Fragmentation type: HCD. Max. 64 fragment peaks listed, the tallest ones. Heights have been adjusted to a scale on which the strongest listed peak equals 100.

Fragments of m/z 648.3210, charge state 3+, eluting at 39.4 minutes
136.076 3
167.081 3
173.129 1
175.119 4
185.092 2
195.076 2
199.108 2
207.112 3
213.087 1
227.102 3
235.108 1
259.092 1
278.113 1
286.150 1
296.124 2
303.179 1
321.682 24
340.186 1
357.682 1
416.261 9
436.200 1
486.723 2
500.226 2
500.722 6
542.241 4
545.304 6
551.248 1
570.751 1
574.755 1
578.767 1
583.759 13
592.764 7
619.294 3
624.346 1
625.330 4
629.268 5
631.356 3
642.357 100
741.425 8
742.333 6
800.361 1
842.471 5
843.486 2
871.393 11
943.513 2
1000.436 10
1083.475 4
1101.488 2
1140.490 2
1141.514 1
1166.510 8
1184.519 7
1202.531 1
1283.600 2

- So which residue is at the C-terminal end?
  Arginine, written R.

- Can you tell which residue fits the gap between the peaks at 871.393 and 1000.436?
  The peaks are 129.043 apart, matching glutamate (E) with residue mass 129.043.

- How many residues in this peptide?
  Its length is 16 residues.

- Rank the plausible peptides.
  AYQHELEETTVPEIQR (0.99)

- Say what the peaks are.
  136.076 -> Y immonium, 175.119 -> y1, 199.108 -> internal PE-CO, 207.112 -> a2, 227.102 -> internal PE, 235.108 -> b2, 259.092 -> internal EE, 286.150 -> y2-NH3, 303.179 -> y2, 321.682 -> y5 2+, 340.186 -> internal PEI, 416.261 -> y3, 436.200 -> b7 2+, 500.226 -> b4, 500.722 -> b8 2+, 542.241 -> b9-H2O 2+, 545.304 -> y4, 551.248 -> b9 2+, 592.764 -> b10-H2O 2+, 624.346 -> y5-H2O, 625.330 -> y5-NH3, 629.268 -> b5, 642.357 -> y5, 741.425 -> y6, 842.471 -> y7, 871.393 -> b7, 943.513 -> y8, 1000.436 -> b8, 1083.475 -> b9-H2O, 1101.488 -> b9, 1184.519 -> b10-H2O, 1202.531 -> b10, 1283.600 -> b11-H2O

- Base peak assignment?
  m/z 642.357: y5, the last 5 residues (PEIQR), charge 1+.

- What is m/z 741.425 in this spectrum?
  Peak at m/z 741.425, assigned y6: the last 6 residues (VPEIQR), charge 1+.

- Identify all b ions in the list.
  b2, b4, b5, b7, b8, b9 and b10.

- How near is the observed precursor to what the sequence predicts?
  Error in ppm: -1.1 (calculated m/z 648.3217).